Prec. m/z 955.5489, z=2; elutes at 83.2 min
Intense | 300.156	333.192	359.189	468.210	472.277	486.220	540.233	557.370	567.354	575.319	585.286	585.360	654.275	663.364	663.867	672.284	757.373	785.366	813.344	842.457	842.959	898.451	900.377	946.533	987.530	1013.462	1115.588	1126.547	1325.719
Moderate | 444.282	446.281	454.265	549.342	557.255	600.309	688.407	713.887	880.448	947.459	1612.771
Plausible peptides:
1. LILSGTPIQNNALELWK, 0.99
Mods: none | Molecular formula: C88H144N22O25 | Calculated monoisotopic mass: 1909.0673 Da | Precursor error: +8.3 ppm | Explained intensity: 43% | Observed mass: 1909.083 Da | Order not fixed by the main ion series: L3-G5, P7-I8, N10-A12, E14-L15, W16-K17
What each peak is:
* 585.360 = b6
* 1325.719 = y11
* 663.867 = y11^2 iso1
* 842.959 = y15^2 iso1
* 842.457 = y15^2
* 567.354 = b6-H2O
* 946.533 = parent-H2O^2
* 557.370 = a6
* 663.364 = y11^2
* 575.319 = y4
* 987.530 = y8
* 359.189 = int(LSGT)
* 333.192 = y2
* 1115.588 = y9
* 713.887 = y12^2
* 688.407 = y5

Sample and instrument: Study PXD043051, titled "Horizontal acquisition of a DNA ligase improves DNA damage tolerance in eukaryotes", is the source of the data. Sample organism: Adineta vaga. Experimental condition: material: whole animal soluble protein extract. The proteins underwent trypsin digestion. Note that the instrument was timsTOF Pro.